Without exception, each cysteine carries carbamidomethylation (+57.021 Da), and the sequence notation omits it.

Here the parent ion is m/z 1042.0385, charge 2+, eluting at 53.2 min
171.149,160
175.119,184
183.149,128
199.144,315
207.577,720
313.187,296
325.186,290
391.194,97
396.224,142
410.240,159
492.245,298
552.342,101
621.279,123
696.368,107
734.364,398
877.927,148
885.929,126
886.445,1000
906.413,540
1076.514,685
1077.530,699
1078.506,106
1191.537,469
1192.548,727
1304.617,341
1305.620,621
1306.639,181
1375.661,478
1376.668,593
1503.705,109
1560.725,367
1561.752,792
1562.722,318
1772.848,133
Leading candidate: VVNPLGQAIDGLGDIETTDR - secure
Mods: none
Chemical formula: C88H147N25O33
Theoretical neutral mass: 2082.0593 Da
Error: +1.5 ppm
From protein: ATP synthase subunit alpha (atpA, A0A9R0P570)
Observed mass: 2082.062 Da
Annotation: y1 +R (175.119); y3 +TD (391.194); y4 +T (492.245); y5 +E (621.279); y6 +I (734.364); y8 +GD (906.413); y10 +GL (1076.514); y11 +D (1191.537); y12 +I (1304.617); y13 +A (1375.661); y14 +Q (1503.705); y15 +G (1560.725); y17(2+) +PL (885.929); b2 +VV (199.144); b3 +N (313.187); b4 +P (410.240); a2 (171.149); int(NPL) (325.186); int(PLGQ) (396.224); y13 13C (1376.668)

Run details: The sample analysed here came from Amycolatopsis mediterranei S699. The sample: material: cells. Digested with trypsin. Acquisition instrument: Q Exactive.